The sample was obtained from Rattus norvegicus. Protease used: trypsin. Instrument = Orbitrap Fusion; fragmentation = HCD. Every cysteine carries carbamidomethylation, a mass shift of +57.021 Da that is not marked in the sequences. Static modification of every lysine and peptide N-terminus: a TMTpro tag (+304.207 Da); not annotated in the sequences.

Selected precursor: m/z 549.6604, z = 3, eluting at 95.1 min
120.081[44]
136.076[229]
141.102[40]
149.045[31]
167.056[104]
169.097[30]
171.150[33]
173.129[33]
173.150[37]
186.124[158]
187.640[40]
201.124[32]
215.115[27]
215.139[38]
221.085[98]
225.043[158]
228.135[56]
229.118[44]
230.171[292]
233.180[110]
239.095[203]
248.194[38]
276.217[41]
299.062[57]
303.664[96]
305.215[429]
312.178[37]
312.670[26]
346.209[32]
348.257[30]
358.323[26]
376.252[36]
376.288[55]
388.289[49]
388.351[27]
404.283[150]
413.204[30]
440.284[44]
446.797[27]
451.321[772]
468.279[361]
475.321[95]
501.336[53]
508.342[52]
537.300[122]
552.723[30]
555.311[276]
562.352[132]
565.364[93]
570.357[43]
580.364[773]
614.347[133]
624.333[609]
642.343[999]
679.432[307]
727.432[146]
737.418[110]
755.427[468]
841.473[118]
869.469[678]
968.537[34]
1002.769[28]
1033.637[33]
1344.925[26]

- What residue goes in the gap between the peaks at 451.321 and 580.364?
  Difference 129.043, in line with glutamate (E) (residue mass 129.043).

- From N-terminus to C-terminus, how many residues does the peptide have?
  A total of 9 residues.

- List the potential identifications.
  YSSINVVEK
Est. probability: 99%

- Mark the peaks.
    642.34 b3
  580.36 y2
  451.32 y1
  869.47 b5
  624.33 b3-H2O
  755.43 b4
  305.22 intact tag
  468.28 b1
  679.43 y3
  555.31 b2
  136.08 immonium Y
  727.43 a4
  614.35 a3
  562.35 y2-H2O
  537.30 b2-H2O
  841.47 a5
  737.42 b4-H2O
  228.14 int IN
  229.12 int VE
  440.28 a1
  968.54 b6
  173.13 int SI-CO
  201.12 int SI

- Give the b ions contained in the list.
  b1, b2, b3, b4, b5 and b6.

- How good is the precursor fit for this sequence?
  The m/z should be 549.6585 in theory, so the error is +3.5 ppm.